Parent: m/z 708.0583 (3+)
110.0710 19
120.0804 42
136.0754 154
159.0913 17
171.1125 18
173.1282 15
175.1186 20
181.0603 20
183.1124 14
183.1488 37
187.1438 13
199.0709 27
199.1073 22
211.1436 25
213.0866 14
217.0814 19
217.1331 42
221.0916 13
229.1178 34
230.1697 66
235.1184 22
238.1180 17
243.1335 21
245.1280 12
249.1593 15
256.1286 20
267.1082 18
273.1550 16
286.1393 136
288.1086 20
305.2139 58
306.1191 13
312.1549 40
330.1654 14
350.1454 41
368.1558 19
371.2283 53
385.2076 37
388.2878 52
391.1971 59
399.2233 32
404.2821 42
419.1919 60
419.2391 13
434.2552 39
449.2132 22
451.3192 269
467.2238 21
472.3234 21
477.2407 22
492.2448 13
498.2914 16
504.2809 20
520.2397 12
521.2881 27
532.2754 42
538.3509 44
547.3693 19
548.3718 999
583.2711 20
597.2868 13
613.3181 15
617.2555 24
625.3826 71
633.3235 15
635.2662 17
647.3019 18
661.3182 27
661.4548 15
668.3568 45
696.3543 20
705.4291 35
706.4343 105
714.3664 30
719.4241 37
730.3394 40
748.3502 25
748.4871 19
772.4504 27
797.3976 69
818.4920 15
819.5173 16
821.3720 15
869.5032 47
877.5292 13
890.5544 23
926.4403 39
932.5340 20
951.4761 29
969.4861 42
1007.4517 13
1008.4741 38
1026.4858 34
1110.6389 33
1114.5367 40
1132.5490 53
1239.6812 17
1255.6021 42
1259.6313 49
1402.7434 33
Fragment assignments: 548.3718 = y2; 451.3192 = y1; 136.0754 = immonium Y; 286.1393 = b3; 419.1919 = PTGY internal; 305.2139 = whole tag; 1132.5490 = b11; 371.2283 = a4; 532.2754 = PTGYI internal; 969.4861 = b10; 312.1549 = IES-H2O internal; 1114.5367 = b11-H2O; 183.1488 = LP-CO internal; 385.2076 = DGLV internal; 229.1178 = b2; 399.2233 = b4; 714.3664 = b7; 951.4761 = b10-H2O; 661.3182 = PTGYIE internal; 199.0709 = DT-H2O internal; 211.1436 = LP internal; 199.1073 = TP internal; 243.1335 = IE internal; 256.1286 = PTG internal; 696.3543 = b7-H2O; 217.0814 = DT internal; 748.4871 = y4; 171.1125 = GL internal; 238.1180 = PTG-H2O internal; 498.2914 = b5; 661.4548 = y3; 613.3181 = b6; 330.1654 = IES internal; 877.5292 = y5; 221.0916 = GY internal
Assignment: LDGLVDTPTGYIESLPK[+304.2071] [99%]
Mods: a TMTpro tag on K17
Chemical formula: C90[13C]7H157N19[15N]2O31
Error: +0.0 ppm
Intensity explained: 57%
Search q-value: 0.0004
Protein: Nucleosome assembly protein 1-like 1 (Nap1l1, P28656)
Organism: Mus musculus
Measured neutral mass: 2121.153 Da
Residues whose order the peaks leave open: L1-D2, P8-G10

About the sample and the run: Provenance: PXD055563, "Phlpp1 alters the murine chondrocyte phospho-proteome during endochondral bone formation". This one is from Mus musculus. Conditions of this sample: material: chondrocytes; extract: total protein (unenriched); fraction: 09. Enzyme used for proteolysis: trypsin. Data were collected on Orbitrap Fusion Lumos.